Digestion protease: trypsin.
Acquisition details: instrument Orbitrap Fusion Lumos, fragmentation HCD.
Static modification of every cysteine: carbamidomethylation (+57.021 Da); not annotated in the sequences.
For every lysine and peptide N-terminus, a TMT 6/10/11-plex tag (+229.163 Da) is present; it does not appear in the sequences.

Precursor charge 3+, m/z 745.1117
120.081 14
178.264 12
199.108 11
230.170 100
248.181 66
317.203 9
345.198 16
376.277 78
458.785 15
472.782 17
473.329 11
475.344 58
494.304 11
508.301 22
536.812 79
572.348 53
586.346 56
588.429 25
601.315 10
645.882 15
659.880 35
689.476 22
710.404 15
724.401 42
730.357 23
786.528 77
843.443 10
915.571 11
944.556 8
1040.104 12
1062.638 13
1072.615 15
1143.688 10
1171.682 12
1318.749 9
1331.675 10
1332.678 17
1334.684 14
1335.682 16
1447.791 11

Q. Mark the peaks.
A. 376.277 (y1), 475.344 (y2), 588.429 (y3), 689.476 (y4), 786.528 (y5), 915.571 (y6), 1062.638 (y7), 345.198 (b1), 944.556 (b4), 472.782 (b4^2), 508.301 (b5^2), 1072.615 (b6), 536.812 (b6^2), 1171.682 (b7), 586.346 (b7^2), 1318.749 (b8), 659.880 (b8^2), 1447.791 (b9), 724.401 (b9^2), 1143.688 (y8-H2O), 572.348 (y8-H2O^2), 317.203 (a1), 199.108 (int. PT), 120.081 (imm(F)), 230.170 (tag ion)

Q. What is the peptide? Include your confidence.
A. DNKQAGVFEPTIVK
Posterior probability: 0.99

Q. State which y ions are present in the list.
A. y1, y2, y3, y4, y5, y6 and y7.

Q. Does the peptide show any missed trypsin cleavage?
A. No cut occurred after K3, so the count is 1.

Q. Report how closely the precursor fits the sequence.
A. Compared with the calculated m/z (745.1102), the error amounts to +2.1 ppm.

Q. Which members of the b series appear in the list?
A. b1, b4, b5, b6, b7, b8 and b9.